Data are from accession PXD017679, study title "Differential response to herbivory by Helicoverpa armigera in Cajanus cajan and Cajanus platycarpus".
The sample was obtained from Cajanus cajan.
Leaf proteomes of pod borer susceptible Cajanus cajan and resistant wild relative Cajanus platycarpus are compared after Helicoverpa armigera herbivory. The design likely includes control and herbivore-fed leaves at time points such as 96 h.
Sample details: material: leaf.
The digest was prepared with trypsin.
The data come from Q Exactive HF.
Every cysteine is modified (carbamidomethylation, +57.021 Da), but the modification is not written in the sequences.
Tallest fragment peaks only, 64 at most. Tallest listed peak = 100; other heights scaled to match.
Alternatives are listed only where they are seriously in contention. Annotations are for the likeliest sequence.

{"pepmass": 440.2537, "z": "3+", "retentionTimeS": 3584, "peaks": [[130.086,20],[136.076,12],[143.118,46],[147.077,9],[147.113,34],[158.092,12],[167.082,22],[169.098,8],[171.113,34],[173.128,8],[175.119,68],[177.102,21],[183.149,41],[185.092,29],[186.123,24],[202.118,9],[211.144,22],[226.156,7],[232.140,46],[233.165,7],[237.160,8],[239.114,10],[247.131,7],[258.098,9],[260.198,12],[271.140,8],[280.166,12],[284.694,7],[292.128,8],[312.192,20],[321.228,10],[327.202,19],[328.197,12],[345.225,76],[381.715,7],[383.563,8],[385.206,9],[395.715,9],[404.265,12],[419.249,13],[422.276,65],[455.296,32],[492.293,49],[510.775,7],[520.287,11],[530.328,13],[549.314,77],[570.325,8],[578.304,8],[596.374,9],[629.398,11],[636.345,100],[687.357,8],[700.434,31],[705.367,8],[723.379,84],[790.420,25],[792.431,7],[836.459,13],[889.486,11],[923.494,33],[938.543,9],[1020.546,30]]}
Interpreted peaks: 143.118 is a2 | 158.092 is y1-NH3 | 167.082 is internal PS-H2O | 171.113 is b2 | 175.119 is y1 | 185.092 is internal PS | 186.123 is internal GK | 226.156 is internal KP | 232.140 is y2 | 292.128 is internal SGF | 328.197 is y3-NH3 | 345.225 is y3 | 385.206 is internal PSIS | 492.293 is y4 | 510.775 is y10++ | 549.314 is y5 | 596.374 is b6 | 636.345 is y6 | 705.367 is y7-H2O | 723.379 is y7 | 836.459 is y8 | 923.494 is y9 | 1020.546 is y10
Candidate sequences:
* IGKPSISSGFLGR	confident
Chemical formula: C59H99N17O17; Calculated mass: 1317.7405 Da; Precursor mass error: -0.9 ppm; Bond coverage: 11 of 12; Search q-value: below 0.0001; Precursor neutral mass: 1317.739 Da